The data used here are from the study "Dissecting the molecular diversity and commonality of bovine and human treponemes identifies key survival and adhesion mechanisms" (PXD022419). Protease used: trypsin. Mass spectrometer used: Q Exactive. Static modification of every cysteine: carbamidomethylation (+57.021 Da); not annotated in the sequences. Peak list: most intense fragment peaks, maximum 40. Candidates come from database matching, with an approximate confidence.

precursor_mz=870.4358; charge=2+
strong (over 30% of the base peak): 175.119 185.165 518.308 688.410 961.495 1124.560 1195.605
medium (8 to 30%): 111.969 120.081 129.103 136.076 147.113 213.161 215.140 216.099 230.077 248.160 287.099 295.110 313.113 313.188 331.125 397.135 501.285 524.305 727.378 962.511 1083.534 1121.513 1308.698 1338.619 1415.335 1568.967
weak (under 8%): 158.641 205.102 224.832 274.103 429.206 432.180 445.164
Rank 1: TNDTLAYSADAVPFVR
Confidence: 99%
Mods: none | Elemental formula: C77H118N20O26 | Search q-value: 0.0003 | Measured neutral mass: 1738.857 Da | Stretches of unproven order: T1-N2, S8-D10, A11-V12, P13-V15
Explained peaks: Imm-F (120.081) | Imm-Y (136.076) | y1+ (175.119) | internal TL (215.140) | b2+ (216.099) | internal ND (230.077) | internal SAD (274.103) | b3-H2O+ (313.113) | b3+ (331.125) | b4+ (432.180) | y4-NH3+ (501.285) | y4+ (518.308) | y6+ (688.410) | y9+ (961.495) | y10+ (1124.560) | y11+ (1195.605) | y12+ (1308.698)